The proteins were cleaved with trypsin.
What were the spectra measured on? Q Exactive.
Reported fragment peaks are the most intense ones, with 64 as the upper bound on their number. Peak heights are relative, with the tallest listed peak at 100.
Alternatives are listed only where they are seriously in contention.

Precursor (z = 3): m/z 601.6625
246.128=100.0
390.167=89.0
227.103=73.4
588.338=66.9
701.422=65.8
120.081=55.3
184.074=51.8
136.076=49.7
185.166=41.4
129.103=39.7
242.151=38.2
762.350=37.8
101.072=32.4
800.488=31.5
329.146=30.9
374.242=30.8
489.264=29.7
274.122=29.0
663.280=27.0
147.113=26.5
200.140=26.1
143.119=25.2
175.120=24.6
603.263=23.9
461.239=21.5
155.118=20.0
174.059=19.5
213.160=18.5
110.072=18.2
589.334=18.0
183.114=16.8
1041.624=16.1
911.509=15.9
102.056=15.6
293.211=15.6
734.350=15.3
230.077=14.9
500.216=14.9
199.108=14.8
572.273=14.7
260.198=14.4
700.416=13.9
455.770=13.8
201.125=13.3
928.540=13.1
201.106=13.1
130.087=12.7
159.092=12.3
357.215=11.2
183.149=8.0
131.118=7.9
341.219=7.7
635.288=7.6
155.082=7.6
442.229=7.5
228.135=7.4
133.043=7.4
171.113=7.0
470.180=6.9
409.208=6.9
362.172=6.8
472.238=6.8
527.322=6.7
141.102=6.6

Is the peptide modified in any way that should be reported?
Yes (carbamidomethylation on C1).

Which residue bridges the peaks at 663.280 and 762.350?
Gap: 99.070 | Match: valine (V) | Residue mass: 99.068

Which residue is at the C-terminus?
Lysine, written K.

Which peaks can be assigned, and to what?
imm. Q at 101.072; imm. E at 102.056; y1-H2O at 129.103; y1-NH3 at 130.087; a1 at 133.043; imm. Y at 136.076; y1 at 147.113; internal VL-CO at 185.166; internal PE-CO at 199.108; internal QV-CO at 200.140; internal VL at 213.160; internal PE at 227.103; internal QV at 228.135; internal DN at 230.077; internal LQ at 242.151; a2 at 246.128; y2 at 260.198; b2 at 274.122; internal VDN at 329.146; internal VLQ at 341.219; y3-NH3 at 357.215; y3 at 374.242; internal PEY at 390.167; internal IVDN at 442.229; y8-H2O^2 at 455.770; y4-NH3 at 472.238; y4 at 489.264; b4 at 500.216; y5 at 588.338; a5 at 635.288; b5 at 663.280; y6 at 701.422; a6 at 734.350; b6 at 762.350; y7 at 800.488; y8-NH3 at 911.509; y8 at 928.540; y9 at 1041.624

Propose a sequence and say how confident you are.
C(cam)LPEYVLQVIVDNLK
Match probability: 0.99
Other contenders: n/a

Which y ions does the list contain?
y1, y2, y3, y4, y5, y6, y7, y8 and y9.

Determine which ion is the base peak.
Peak m/z 246.128 -> a2: the first 2 residues (CL), charge 1+, minus CO.

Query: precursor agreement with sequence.
Against the calculated m/z of 601.6622, the error is +0.5 ppm.